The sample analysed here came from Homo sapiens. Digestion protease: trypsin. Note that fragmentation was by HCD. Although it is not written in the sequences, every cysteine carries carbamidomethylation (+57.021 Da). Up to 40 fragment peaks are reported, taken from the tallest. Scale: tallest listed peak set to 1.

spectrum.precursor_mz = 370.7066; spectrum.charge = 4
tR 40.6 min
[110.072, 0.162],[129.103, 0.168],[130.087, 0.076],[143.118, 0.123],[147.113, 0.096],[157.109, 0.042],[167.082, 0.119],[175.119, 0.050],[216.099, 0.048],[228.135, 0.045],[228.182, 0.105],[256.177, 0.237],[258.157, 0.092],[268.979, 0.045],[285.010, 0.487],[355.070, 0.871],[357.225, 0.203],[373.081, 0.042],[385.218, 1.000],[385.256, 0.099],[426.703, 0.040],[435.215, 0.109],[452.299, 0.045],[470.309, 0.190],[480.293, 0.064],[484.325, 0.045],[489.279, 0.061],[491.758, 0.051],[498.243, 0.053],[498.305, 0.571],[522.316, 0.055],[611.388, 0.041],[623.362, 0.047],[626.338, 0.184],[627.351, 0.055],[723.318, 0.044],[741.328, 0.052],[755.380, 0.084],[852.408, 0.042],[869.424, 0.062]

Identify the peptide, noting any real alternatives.
RVEILNEHRGEK
Match probability: 0.99
Not ruled out: none in contention

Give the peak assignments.
ion	m/z
b3	385.218
b4	498.305
b2	256.177
a3	357.225
a4	470.309
y5	626.338
y1-H2O	129.103
H immonium	110.072
y7++	435.215
a2	228.182
y1	147.113
y6	755.380
y1-NH3	130.087
b4-H2O	480.293
y7	869.424
y4	489.279
y8++	491.758
int LN	228.135
b5	611.388
y7-NH3++	426.703

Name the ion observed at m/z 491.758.
The annotation at m/z 491.758 is y8++, which stands for the last 8 residues (LNEHRGEK), charge 2+.

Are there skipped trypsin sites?
The peptide has 2, after R1 and R9.

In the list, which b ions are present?
b2, b3, b4 and b5.

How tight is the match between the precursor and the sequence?
A theoretical m/z of 370.7061 puts the error at +1.3 ppm.